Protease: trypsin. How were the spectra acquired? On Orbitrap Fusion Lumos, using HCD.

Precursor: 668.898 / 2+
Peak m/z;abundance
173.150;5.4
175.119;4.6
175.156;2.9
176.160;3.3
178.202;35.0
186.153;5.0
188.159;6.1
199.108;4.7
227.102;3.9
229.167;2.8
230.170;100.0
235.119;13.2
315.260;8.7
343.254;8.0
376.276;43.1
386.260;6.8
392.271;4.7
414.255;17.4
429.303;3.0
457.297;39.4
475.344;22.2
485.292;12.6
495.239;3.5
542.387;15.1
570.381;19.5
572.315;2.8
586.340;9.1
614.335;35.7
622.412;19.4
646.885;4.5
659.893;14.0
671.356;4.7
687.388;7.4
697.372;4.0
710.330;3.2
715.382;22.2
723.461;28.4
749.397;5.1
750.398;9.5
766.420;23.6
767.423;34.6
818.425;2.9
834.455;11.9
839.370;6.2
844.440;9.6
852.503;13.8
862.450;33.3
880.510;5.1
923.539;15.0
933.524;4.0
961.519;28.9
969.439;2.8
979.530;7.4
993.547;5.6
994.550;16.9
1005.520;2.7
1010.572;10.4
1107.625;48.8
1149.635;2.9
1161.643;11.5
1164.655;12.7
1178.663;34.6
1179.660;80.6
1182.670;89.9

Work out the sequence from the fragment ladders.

The neutral mass calculated from the precursor m/z 668.898 and charge 2+ is 1335.781 Da.

Reading the y ions from the C-terminus, with water plus a proton (19.018) as the start:
y1 376.276: +357.258 = K(+229.16)
y2 475.344: +99.068 = V
y3 622.412: +147.068 = F
y4 723.461: +101.049 = T
y5 852.503: +129.042 = E
y6 923.539: +71.036 = A
y7 1010.572: +87.033 = S
Subtract the last y ion from the whole peptide (MH+): 326.22 = P with the terminal +229.16

From the N-terminus, the b series, with one proton (1.007) as its origin:
b2 414.255: +413.248 = a gap, perhaps P + S, after taking off the terminal +229.16
b3 485.292: +71.037 = A
b4 614.335: +129.043 = E
b5 715.382: +101.047 = T
b6 862.450: +147.068 = F
b7 961.519: +99.069 = V
The last b ion falls 357.26 short of MH+ minus water, which corresponds to K(+229.16)

Matched peptide: (tmt)-PSAETFVK(tmt). Calculated mass: 1335.780 Da.

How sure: 0.99
Marked peaks: 230.17 tag ion, 376.28 y1, 386.26 a2, 414.26 b2, 457.30 a3, 475.34 y2, 485.29 b3, 586.34 a4, 614.34 b4, 622.41 y3, 659.89 parent-H2O++, 687.39 a5, 697.37 b5-H2O, 715.38 b5, 723.46 y4, 834.46 a6, 844.44 b6-H2O, 852.50 y5, 862.45 b6, 923.54 y6, 933.52 a7, 961.52 b7, 993.55 y7-NH3, 1010.57 y7